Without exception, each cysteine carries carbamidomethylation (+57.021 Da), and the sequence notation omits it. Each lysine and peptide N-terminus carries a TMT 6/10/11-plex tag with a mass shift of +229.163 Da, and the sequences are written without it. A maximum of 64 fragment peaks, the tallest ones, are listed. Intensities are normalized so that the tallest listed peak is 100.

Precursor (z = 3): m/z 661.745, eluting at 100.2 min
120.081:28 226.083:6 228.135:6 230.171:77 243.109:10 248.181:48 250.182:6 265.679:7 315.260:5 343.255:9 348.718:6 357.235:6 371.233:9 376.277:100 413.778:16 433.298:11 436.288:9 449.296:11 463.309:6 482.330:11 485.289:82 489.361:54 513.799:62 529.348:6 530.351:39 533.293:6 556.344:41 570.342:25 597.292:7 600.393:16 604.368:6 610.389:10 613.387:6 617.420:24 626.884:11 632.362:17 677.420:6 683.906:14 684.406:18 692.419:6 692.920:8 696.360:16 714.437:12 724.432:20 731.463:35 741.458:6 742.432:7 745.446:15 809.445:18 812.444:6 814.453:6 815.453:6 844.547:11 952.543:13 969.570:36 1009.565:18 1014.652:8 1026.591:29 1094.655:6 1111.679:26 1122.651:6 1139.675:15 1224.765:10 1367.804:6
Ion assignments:
| m/z | ion |
|---|---|
| 376.277 | y1 |
| 485.289 | b6^2 |
| 230.171 | whole tag |
| 513.799 | b7^2 |
| 489.361 | y2 |
| 556.344 | y8-H2O^2 |
| 969.570 | b6 |
| 731.463 | y4 |
| 1026.591 | b7 |
| 1111.679 | y8-H2O |
| 570.342 | b8^2 |
| 617.420 | y3 |
| 724.432 | b4-NH3 |
| 684.406 | b10^2 M+1 |
| 1009.565 | b7-NH3 |
| 600.393 | y3-NH3 |
| 1139.675 | b8 |
| 683.906 | b10^2 |
| 952.543 | b6-NH3 |
| 714.437 | y4-NH3 |
| 626.884 | b9^2 |
| 844.547 | y5 |
| 482.330 | b2-NH3 |
| 1224.765 | y9-H2O |
| 243.109 | internal QN |
| 610.389 | b3-NH3 |
| 343.255 | b1 |
| 371.233 | b4^2 |
| 1014.652 | y7 |
| 250.182 | b2^2 |
| 1122.651 | b8-NH3 |
| 228.135 | internal NL |
| 741.458 | b4 |
| 315.260 | a1 |
Putative peptide: LRQNLDGLLNQLK [firm, 99%]
Modified residues: only the fixed ones
Explained intensity: 71%
Bond coverage: 10 of 12
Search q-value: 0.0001
Protein match: Cytoplasmic dynein 1 heavy chain 1 (Dync1h1, Q9JHU4)
Species: Mus musculus
Precursor neutral mass: 1982.213 Da

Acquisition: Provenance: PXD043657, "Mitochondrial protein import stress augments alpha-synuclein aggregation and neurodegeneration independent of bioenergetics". Taxonomy: Mus musculus. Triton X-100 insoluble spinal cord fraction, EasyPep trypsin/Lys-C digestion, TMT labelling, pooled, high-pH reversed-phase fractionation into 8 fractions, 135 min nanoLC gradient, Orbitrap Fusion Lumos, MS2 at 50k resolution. Experimental condition: material: spinal cord, Triton X-100 insoluble fraction; extract: 0.5% Triton X-100 insoluble fraction. The sample was digested using trypsin. The measurements were made on Orbitrap Fusion Lumos.